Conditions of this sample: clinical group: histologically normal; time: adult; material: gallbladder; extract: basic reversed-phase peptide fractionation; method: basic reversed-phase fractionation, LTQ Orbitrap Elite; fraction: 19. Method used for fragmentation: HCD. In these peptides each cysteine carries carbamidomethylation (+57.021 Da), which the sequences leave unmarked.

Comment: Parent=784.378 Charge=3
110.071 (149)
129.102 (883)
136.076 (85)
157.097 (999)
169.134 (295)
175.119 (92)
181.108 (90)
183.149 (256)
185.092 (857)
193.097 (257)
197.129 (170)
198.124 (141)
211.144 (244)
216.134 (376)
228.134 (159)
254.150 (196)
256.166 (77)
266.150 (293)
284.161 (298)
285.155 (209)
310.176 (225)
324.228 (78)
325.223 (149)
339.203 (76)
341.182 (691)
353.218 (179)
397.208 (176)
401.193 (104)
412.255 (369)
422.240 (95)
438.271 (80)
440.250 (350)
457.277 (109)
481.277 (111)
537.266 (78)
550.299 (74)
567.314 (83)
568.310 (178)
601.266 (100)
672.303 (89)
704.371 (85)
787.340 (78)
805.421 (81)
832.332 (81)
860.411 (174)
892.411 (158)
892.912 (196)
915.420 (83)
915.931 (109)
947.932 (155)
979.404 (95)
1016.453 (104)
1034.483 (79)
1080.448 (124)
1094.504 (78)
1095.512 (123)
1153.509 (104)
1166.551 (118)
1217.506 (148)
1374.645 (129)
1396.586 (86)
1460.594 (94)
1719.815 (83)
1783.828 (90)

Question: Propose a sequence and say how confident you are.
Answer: SPVGVQPILNEHTFCAGM[+15.9949]SKY
Chance of being right: 0.99

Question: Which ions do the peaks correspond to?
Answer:
ion	m/z
imm H	110.071
imm Y	136.076
a2	157.097
int PV-CO	169.134
int PI-CO	183.149
b2	185.092
int PV	197.129
int SK-H2O	198.124
int PI	211.144
int SK	216.134
int VQ	228.134
int PVG	254.150
a3	256.166
b3-H2O	266.150
b3	284.161
int GVQ	285.155
y2	310.176
int PIL	324.228
int QPI	339.203
b4	341.182
int PVGV	353.218
y3	397.208
a5	412.255
b5-H2O	422.240
int VQPI	438.271
b5	440.250
int PVGVQ	481.277
y5-CH4SO	537.266
b6-H2O	550.299
int PILNE	567.314
b6	568.310
y5	601.266
y6	672.303
int PILNEH	704.371
y13++	787.340
y7	832.332
y15-CH4SO++	860.411
y15++	892.411
y15++ isotope	892.912
y16-NH3++	947.932
y8	979.404
y9-CH4SO	1016.453
y18++	1034.483
y9	1080.448
y10-CH4SO	1153.509
y10	1217.506
y12-CH4SO	1396.586
y12	1460.594
y15-CH4SO	1719.815
y15	1783.828

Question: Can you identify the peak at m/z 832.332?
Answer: m/z: 832.332 | Ion: y7 | Description: the last 7 residues (CAGMSKY), charge 1+

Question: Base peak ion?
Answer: The peak at m/z 157.097 belongs to a2, i.e. the first 2 residues (SP), charge 1+, minus CO.